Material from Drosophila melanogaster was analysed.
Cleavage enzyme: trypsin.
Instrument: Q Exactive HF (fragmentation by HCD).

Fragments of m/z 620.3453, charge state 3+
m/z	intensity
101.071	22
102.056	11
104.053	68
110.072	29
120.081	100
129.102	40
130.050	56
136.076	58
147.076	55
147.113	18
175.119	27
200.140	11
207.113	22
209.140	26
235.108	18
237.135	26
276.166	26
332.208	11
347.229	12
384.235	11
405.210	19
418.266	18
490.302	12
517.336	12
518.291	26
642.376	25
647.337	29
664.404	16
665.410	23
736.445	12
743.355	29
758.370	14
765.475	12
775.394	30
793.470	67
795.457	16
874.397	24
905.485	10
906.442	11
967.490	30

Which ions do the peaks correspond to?
147.113 → y1 +K
347.229 → y3 +TV
418.266 → y4 +A
517.336 → y5 +V
664.404 → y6 +F
967.490 → y9 +GDM
384.235 → b3 +LNR
665.410 → b6 +LPA
736.445 → b7 +A
793.470 → b8 +G
129.102 → y1-H2O
200.140 → a2
765.475 → a8
104.053 → imm. M
120.081 → imm. F

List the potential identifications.
LNRLPAAGVGDMFVATVK
Certainty: 99%
Runners-up: n/a

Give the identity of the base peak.
The signal at m/z 120.081 corresponds to imm. F, namely the immonium ion of phenylalanine.

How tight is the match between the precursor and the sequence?
Computed m/z 620.3451, giving +0.3 ppm error.